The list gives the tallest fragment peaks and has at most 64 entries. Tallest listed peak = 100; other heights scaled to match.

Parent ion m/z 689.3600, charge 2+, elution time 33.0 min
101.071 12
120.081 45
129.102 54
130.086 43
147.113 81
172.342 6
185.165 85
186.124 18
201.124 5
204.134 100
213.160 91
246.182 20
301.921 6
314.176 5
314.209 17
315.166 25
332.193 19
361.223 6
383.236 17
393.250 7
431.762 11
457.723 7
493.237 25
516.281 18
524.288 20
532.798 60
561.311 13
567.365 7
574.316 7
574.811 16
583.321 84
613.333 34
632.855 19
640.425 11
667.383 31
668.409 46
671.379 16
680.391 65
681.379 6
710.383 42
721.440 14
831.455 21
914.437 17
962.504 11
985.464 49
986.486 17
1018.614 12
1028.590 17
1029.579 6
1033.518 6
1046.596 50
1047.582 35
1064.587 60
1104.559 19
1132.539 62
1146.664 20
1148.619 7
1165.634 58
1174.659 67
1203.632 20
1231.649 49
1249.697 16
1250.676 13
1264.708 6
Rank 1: INNRASEEAFVK
Reliability: 90%
PTMs: none | Molecular formula: C59H96N18O20 | Error: +0.4 ppm | Explained intensity: 22% | Backbone bonds with an ion: 4 of 11 | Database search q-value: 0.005 | Precursor neutral mass: 1376.705 Da | Residues the ladder does not order: I1-E8
Peak annotations: y1+ at 147.113, b10+ at 1132.539, y1-H2O+ at 129.102, b9+ at 985.464, immonium F at 120.081, y1-NH3+ at 130.086, b9++ at 493.237, y2+ at 246.182, b8+ at 914.437, b8++ at 457.723, y3+ at 393.250

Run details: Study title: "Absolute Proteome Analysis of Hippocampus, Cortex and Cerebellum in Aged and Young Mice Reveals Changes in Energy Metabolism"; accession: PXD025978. The sample was sourced from Mus musculus. Experimental condition: strain: C57BL/10J; extract: SDS lysate, MED FASP LysC and trypsin digest. Proteins were subjected to digestion with trypsin. Setup: Q Exactive HF, HCD.